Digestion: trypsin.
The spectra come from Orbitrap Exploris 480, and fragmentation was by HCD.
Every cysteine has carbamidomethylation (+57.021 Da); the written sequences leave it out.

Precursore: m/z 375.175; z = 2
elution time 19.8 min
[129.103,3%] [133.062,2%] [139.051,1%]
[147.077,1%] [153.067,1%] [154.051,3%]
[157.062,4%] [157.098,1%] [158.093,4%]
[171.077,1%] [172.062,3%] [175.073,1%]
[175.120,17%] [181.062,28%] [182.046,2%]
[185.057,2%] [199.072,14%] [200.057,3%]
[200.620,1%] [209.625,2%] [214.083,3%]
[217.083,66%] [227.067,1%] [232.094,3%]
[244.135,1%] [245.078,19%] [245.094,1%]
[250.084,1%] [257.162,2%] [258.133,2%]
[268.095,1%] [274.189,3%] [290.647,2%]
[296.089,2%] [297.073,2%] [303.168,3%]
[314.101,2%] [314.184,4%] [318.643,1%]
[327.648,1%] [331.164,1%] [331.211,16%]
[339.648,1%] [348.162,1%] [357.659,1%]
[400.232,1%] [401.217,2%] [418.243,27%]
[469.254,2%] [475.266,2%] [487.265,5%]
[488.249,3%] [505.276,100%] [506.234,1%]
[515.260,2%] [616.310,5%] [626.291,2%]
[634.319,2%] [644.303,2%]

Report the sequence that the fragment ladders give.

At charge 2+, a precursor m/z of 375.175 gives a neutral mass of 748.335 Da.

Reading from the C-terminal end, the y series starts at water plus a proton (19.018):
y1 175.120: +156.102 = R
y2 274.189: +99.069 = V
y3 331.211: +57.022 = G
y4 418.243: +87.032 = S
y5 505.276: +87.033 = S
y6 634.319: +129.043 = E
From the final y ion to the full peptide (MH+): 115.02 = D

The spectrum is assigned to DESSGVR, calculated mass 748.335 Da.

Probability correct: 99%
Assigned peaks: 129.103 (internal GV-28), 147.077 (internal SS-28), 157.062 (internal SS-18), 157.098 (internal GV), 158.093 (y1-17), 175.073 (internal SS), 175.120 (y1), 200.620 (y4-18^2), 209.625 (y4^2), 214.083 (internal SSG-18), 217.083 (a2), 227.067 (b2-18), 232.094 (internal SSG), 244.135 (y5-18^2), 245.078 (b2), 257.162 (y2-17), 274.189 (y2), 314.101 (b3-18), 314.184 (y3-17), 331.164 (internal SSGV), 331.211 (y3), 400.232 (y4-18), 401.217 (y4-17), 418.243 (y4), 487.265 (y5-18), 488.249 (y5-17), 505.276 (y5), 616.310 (y6-18), 634.319 (y6)